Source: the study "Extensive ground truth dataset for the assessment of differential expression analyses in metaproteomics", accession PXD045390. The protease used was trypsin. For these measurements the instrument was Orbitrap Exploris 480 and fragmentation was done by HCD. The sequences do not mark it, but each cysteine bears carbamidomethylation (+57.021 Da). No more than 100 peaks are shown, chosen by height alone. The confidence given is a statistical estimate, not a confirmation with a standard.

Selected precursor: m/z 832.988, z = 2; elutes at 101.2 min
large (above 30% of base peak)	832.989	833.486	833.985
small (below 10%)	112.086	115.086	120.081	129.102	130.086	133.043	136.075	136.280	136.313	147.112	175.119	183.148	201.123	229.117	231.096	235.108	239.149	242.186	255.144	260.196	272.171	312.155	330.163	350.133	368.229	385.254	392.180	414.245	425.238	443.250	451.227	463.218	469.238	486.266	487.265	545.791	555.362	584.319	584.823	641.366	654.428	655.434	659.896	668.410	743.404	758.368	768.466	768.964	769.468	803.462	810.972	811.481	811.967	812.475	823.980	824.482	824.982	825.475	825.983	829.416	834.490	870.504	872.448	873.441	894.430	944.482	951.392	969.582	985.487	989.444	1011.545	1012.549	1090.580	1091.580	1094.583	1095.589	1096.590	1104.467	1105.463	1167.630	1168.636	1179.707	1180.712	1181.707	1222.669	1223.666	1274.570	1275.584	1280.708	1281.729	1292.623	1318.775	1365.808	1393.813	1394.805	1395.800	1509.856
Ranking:
#1 ETVRPIVSEVGLLPR, firm, 99%
Elemental formula: C74H129N21O22
Explained intensity: 94%
Backbone bonds with an ion: 12 of 14
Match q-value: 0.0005
Observed mass: 1663.961 Da
Fragment ions: 833.486 -> parent++ isotope; 832.989 -> parent++; 833.985 -> parent++ 2nd isotope; 824.482 -> parent-H2O++ isotope; 823.980 -> parent-H2O++; 834.490 -> parent++ 3rd isotope; 1179.707 -> y11; 824.982 -> parent-H2O++ 2nd isotope; 1180.712 -> y11 isotope; 486.266 -> b4; 768.964 -> y14++ isotope; 255.144 -> y2-NH3; 768.466 -> y14++; 654.428 -> y6; 1393.813 -> b13; 1011.545 -> b9; 272.171 -> y2; 1394.805 -> b13 isotope; 330.163 -> b3; 312.155 -> b3-H2O; 1012.549 -> b9 isotope; 769.468 -> y14++ 2nd isotope; 1280.708 -> b12; 229.117 -> int(EV); 1167.630 -> b11; 870.504 -> y8; 969.582 -> y9; 175.119 -> y1; 1181.707 -> y11 2nd isotope; 584.319 -> b11++; 655.434 -> y6 isotope; 487.265 -> b4 isotope; 1395.800 -> b13 2nd isotope; 1365.808 -> a13; 469.238 -> b4-NH3; 112.086 -> imm. R-NH3; 1168.636 -> b11 isotope; 201.123 -> int(TV); 231.096 -> b2; 1318.775 -> y12-NH3; 368.229 -> y3-NH3; 555.362 -> y5; 659.896 -> y12-NH3++; 668.410 -> y12++; 385.254 -> y3; 584.823 -> b11++ isotope